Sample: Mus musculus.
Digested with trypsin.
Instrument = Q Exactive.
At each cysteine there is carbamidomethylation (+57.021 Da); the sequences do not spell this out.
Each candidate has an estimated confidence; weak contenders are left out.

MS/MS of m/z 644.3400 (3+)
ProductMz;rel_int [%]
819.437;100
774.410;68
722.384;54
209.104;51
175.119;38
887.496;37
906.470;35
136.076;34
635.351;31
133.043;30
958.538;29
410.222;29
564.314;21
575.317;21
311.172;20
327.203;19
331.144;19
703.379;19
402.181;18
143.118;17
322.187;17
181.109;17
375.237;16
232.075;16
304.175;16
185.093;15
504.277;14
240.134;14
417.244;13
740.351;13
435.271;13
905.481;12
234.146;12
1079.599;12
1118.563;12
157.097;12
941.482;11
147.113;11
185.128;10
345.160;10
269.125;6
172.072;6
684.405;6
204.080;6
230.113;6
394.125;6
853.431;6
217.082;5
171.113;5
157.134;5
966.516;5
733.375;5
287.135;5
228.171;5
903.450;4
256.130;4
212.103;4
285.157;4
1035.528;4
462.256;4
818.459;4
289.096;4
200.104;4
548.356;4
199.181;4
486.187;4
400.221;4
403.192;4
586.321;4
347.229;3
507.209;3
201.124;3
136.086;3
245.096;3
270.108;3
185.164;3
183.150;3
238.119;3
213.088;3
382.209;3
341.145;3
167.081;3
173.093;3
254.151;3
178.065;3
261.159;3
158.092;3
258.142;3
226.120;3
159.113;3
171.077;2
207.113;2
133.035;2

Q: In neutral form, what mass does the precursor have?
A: 1929.998 Da; that is (m/z − 1.00728) times 3.

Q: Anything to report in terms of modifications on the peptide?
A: No modification to report.

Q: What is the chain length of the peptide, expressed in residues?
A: Its length is 18 residues.

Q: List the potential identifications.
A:
1. VKGITQGPDESPSAFLER, 0.90
2. VKGITQGPNESPSAFLER isolated at M+1, 0.10

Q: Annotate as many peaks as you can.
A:
mz,ion
819.437,y7
722.384,y6
175.119,y1
906.470,y8
635.351,y5
410.222,y7 2+
564.314,y4
417.244,y3
684.405,b7
287.135,y2-NH3
228.171,b2
256.130,internal PSA
400.221,y3-NH3
270.108,internal GPD
238.119,internal PSA-H2O
158.092,y1-NH3

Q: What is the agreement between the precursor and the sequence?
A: The error is +9.6 ppm, given a calculated m/z of 644.3338.

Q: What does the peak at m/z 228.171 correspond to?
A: m/z 228.171, ion b2, the first 2 residues (VK), charge 1+.

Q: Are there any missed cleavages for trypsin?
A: The chain stayed uncut after K2, which makes 1.